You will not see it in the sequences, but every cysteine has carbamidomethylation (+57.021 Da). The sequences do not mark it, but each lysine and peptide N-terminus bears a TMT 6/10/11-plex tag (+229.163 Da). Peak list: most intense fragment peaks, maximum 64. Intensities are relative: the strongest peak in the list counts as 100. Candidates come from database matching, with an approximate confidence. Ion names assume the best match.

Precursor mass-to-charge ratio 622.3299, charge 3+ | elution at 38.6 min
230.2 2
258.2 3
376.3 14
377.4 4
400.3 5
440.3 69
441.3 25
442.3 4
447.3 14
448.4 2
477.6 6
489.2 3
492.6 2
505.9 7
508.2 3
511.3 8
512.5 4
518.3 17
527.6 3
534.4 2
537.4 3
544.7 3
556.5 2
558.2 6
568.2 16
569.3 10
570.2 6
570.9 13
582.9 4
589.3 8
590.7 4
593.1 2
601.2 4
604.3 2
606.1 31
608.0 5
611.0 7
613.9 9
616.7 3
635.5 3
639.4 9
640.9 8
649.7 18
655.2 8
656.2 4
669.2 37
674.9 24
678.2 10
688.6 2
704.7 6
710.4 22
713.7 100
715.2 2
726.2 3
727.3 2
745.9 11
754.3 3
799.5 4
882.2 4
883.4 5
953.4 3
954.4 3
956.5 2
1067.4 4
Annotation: 440.3: y(4), 441.3: y(4) 13C, 511.3: y(5), 568.2: y(6), 606.1: b(9)(2+), 649.7: b(10)(2+), 655.2: y(7), 656.2: y(7) 13C, 669.2: b(11)-18(2+), 713.7: b(12)(2+), 726.2: y(8), 754.3: b(4), 953.4: b(6)
Peptide: TYFLQAGEASGAPPAR
Conf.: 0.99
Chemical formula: C81[13C]4H130N21[15N]O25
Monoisotopic mass: 1863.9682 Da
Precursor mass error: -0.2 ppm
Intensity explained: 51%
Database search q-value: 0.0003
Protein: Uncharacterized protein KIAA1671 (KIAA1671, Q9BY89)
Organism: Homo sapiens
Observed mass: 1863.968 Da
Order taken from the database: T1-L4, Q5-A6, G7-E8, P13-R16

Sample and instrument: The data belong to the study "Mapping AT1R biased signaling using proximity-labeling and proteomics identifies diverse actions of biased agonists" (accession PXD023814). The sample material stems from Homo sapiens. Sample conditions: material: cells (streptavidin-enriched proximity-labeled proteins); genotype: doxycycline-inducible AT1R-APEX overexpression; extract: biotin-streptavidin enrichment; method: TMT multiplexed labeling, Orbitrap. The proteins were cleaved with trypsin. The experiment used CID for fragmentation. Expect fragment mass errors of up to 0.5 m/z.